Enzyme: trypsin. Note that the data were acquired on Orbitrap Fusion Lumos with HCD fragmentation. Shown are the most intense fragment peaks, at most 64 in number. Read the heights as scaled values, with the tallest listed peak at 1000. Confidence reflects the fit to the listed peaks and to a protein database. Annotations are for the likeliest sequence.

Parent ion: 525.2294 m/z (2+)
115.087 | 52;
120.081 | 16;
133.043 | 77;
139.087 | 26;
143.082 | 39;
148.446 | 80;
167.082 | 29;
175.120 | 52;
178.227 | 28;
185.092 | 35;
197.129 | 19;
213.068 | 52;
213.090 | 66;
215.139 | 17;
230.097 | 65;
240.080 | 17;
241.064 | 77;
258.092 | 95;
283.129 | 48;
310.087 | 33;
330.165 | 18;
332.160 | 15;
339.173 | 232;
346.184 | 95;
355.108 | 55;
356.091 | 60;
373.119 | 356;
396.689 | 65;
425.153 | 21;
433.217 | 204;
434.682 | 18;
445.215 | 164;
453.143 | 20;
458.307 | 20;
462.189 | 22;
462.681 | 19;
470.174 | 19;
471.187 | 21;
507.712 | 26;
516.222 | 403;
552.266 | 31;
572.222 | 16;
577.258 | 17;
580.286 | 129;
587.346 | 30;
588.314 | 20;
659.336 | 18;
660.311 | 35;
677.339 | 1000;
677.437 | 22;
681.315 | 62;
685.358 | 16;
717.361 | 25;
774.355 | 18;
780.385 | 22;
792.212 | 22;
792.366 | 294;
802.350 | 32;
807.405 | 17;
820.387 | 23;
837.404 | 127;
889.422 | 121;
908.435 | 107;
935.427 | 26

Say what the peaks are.
- 175.120: y1
- 346.184: y3
- 433.217: y4
- 580.286: y5
- 677.339: y6
- 339.173: y6^2
- 792.366: y7
- 396.689: y7^2
- 889.422: y8
- 445.215: y8^2
- 258.092: b2
- 373.119: b3
- 470.174: b4
- 660.311: y6-17
- 330.165: y6-18^2
- 774.355: y7-18
- 240.080: b2-18
- 355.108: b3-18
- 133.043: a1
- 230.097: a2
- 516.222: prec-18^2
- 185.092: internal PD-28
- 213.090: internal PD
- 332.160: internal PFS
- 120.081: imm F

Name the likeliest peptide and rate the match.
C(+57.02)PDPFSGNR
Est. probability: 0.99

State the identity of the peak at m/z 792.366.
m/z 792.366 = y7; the last 7 residues (DPFSGNR), charge 1+.

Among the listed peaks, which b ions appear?
b2, b3 and b4.